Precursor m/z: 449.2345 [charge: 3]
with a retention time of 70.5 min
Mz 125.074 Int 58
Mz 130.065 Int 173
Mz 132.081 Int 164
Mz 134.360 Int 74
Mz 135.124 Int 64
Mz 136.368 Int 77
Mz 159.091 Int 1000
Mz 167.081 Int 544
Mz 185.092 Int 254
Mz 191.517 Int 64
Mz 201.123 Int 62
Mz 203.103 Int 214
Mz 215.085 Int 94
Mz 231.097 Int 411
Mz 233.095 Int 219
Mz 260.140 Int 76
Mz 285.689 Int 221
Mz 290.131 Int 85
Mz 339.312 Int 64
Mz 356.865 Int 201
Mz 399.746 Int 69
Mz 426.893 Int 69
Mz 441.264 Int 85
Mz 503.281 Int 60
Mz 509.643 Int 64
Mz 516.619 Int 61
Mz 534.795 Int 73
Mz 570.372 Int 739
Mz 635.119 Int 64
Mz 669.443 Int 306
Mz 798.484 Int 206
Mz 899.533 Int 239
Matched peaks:
- 570.372: y5
- 285.689: y5^2
- 669.443: y6 +V
- 798.484: y7 +E
- 399.746: y7^2
- 899.533: y8 +T
- 441.264: y8-H2O^2
- 534.795: y9-NH3^2
- 233.095: a2
- 203.103: internal-TE-CO
- 231.097: internal-TE
- 159.091: Imm-W
Match: EMWTEVPRLGK, probable
Modifications: none
Monoisotopic mass: 1344.6860 Da
Error: -3.2 ppm
Explained intensity: 61%
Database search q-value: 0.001
Protein: Small nuclear ribonucleoprotein Sm D2 (LOC113495364, A0A7E5VNE9)
Observed mass: 1344.682 Da

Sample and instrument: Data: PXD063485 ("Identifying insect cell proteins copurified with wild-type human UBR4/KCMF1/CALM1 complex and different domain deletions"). This one is from Trichoplusia ni. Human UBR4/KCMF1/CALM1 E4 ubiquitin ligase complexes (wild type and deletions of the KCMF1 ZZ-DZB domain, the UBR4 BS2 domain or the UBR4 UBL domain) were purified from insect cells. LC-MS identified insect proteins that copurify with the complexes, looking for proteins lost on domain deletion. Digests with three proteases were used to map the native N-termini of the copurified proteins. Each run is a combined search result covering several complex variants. Conditions of this sample: strain: High Five cells; material: purified recombinant human UBR4/KCMF1/CALM1 complex with copurified insect proteins; extract: HisTrap affinity and size-exclusion purification. The proteins were cleaved with trypsin. Fragment spectra were generated by HCD and measured on Orbitrap Exploris 480.